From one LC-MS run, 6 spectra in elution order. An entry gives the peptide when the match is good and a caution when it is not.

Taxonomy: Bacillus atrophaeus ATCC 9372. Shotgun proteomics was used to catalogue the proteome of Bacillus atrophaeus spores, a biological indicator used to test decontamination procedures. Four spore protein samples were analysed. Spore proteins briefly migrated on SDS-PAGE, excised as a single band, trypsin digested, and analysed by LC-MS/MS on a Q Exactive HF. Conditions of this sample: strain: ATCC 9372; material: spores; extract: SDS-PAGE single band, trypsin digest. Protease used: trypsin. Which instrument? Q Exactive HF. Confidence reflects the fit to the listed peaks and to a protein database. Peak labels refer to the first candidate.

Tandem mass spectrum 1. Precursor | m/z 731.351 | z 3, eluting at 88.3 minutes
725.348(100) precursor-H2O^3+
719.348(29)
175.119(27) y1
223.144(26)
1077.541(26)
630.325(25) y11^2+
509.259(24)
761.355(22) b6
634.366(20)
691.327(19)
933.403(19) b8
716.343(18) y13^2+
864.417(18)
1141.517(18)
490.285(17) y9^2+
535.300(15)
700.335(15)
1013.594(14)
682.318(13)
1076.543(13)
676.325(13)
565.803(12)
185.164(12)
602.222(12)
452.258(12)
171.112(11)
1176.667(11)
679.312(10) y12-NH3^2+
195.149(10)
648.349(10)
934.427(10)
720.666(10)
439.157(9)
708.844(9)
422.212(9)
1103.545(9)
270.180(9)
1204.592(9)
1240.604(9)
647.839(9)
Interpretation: VFNREDGDELPPGVNQLVR, carrying a calcium ion in place of two protons (+37.947 Da) at an undetermined site
Chance of being right: 30%
Competing matches: none of these (prob. 70%)

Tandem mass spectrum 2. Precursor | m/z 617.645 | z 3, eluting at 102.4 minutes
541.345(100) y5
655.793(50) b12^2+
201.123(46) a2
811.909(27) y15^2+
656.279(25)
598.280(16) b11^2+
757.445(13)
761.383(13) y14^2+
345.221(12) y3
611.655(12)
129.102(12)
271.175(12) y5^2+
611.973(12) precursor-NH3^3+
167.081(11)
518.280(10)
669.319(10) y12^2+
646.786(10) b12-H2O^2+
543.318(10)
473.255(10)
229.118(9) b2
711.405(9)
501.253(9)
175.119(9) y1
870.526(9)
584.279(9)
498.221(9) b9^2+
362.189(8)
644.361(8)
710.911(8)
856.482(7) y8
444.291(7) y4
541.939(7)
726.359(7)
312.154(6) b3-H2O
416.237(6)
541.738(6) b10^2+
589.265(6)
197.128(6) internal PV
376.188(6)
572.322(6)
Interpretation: DLTAIAKEDSLDPVIGR plus a calcium ion in place of two protons (+37.947 Da), site not determined
Chance of being right: 90%

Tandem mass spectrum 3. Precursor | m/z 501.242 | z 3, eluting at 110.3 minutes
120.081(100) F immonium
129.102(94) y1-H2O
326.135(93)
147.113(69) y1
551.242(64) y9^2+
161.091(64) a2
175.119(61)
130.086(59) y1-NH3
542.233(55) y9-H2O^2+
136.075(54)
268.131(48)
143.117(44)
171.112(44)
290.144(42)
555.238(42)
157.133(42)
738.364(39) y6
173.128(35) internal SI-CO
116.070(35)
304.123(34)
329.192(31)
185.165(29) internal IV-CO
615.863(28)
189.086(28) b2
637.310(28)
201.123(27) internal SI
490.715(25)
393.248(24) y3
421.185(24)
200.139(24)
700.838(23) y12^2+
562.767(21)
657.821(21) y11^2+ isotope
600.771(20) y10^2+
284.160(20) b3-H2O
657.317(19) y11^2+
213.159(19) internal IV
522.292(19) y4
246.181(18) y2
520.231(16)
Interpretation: TSIVPDLTDEFVK + a calcium ion in place of two protons (+37.947 Da) (site open)
Chance of being right: 90%

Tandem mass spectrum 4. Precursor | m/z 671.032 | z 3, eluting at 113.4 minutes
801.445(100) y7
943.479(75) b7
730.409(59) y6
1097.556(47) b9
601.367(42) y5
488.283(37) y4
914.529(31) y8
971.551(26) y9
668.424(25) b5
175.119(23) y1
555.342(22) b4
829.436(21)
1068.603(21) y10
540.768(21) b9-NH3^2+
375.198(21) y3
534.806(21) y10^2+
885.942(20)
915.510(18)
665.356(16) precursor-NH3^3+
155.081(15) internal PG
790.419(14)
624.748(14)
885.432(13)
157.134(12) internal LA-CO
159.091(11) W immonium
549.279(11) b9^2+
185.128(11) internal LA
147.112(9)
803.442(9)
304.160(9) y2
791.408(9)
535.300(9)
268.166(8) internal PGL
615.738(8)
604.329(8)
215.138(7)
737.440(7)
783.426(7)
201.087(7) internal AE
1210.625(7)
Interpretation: RWLVLC[+57.0215]N[+0.9840]PGLAEIIAER
Chance of being right: 98%

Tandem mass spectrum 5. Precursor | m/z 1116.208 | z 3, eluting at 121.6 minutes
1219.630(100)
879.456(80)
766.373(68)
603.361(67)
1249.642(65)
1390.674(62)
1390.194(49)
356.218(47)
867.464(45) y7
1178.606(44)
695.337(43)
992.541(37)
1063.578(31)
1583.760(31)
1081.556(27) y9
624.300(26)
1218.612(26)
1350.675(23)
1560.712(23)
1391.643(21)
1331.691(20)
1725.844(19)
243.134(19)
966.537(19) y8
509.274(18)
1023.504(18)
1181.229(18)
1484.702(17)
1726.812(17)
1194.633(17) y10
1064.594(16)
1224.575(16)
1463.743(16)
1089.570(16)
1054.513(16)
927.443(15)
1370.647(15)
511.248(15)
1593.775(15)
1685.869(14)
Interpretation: INHSYAYGGTQMAADTVEELLDVPVDYFVK at M+1
Chance of being right: 60%
Competing matches: none of these (prob. 40%)

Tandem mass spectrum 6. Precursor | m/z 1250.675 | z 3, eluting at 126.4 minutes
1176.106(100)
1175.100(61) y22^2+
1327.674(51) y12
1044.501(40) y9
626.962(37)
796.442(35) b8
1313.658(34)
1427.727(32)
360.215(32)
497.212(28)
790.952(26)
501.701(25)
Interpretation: GVQLVLDAVLDYLPAPTDVEAIKGILPDSNEEVVR at M+2
Chance of being right: 60%
Competing matches: none of these (prob. 40%)